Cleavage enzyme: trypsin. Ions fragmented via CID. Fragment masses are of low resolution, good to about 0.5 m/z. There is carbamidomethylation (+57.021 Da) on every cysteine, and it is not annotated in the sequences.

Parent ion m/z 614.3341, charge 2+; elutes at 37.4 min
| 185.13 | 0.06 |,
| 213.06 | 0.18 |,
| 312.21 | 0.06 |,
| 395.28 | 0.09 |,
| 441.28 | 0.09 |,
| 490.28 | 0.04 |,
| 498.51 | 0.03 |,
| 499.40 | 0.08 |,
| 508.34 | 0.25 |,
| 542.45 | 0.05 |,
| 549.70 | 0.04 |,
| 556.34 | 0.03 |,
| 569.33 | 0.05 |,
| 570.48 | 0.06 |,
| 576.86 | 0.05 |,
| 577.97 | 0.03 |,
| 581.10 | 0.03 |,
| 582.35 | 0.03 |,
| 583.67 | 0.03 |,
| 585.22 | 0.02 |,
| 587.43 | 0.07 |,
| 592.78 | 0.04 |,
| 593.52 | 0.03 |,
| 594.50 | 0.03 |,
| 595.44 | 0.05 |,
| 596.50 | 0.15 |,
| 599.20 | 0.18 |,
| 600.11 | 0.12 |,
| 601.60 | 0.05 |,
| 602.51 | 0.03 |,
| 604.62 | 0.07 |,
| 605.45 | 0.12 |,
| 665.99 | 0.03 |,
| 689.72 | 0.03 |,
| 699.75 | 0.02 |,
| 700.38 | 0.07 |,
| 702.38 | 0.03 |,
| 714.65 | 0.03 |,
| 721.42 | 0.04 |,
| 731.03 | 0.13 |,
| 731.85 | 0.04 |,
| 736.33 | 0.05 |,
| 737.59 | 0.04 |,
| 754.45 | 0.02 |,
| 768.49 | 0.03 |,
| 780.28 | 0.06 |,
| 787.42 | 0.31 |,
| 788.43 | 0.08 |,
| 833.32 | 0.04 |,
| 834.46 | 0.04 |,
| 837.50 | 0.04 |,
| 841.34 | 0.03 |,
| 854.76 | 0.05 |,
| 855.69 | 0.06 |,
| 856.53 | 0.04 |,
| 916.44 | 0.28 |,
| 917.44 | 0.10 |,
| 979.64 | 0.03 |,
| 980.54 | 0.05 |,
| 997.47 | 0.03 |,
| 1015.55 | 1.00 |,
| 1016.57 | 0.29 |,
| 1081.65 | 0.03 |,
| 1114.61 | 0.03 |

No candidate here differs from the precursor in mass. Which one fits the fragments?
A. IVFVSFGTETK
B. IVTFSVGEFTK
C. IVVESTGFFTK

Answer: C (IVVESTGFFTK).

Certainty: 0.99
Interpreted peaks: 395.28 y3 +FTK, 542.45 y4 +F, 599.20 y5 +G, 700.38 y6 +T, 787.42 y7 +S, 916.44 y8 +E, 1015.55 y9 +V, 508.34 y9++, 1114.61 y10 +V, 213.06 b2 +IV, 312.21 b3 +V, 441.28 b4 +E, 980.54 b9, 1081.65 b10 +T, 582.35 y5-NH3, 997.47 y9-H2O, 499.40 y9-H2O++, 185.13 a2, 605.45 p-H2O++, 788.43 y7 isotope, 917.44 y8 isotope, 1016.57 y9 isotope